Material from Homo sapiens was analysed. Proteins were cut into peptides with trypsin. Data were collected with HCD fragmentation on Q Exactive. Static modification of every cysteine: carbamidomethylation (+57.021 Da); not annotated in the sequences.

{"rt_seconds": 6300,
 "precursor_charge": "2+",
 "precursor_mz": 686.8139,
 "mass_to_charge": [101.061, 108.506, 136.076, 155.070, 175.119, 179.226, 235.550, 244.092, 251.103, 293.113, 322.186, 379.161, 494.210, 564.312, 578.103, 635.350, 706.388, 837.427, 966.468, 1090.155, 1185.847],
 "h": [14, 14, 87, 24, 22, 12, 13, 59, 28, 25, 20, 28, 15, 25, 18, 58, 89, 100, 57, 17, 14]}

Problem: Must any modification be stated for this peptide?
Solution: No, nothing to report.

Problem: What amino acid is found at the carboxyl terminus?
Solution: That is arginine (R).

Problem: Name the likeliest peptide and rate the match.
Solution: AGDYEMAAELFR - high

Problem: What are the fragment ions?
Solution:
- y1, 175.119
- y2, 322.186
- y4, 564.312
- y5, 635.350
- y6, 706.388
- y7, 837.427
- y8, 966.468
- b3, 244.092
- int. YE, 293.113
- imm Y, 136.076

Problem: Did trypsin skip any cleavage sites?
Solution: The peptide contains none.

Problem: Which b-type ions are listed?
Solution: b3.

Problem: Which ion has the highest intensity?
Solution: At m/z 837.427 the ion is y7, which denotes the last 7 residues (MAAELFR), charge 1+.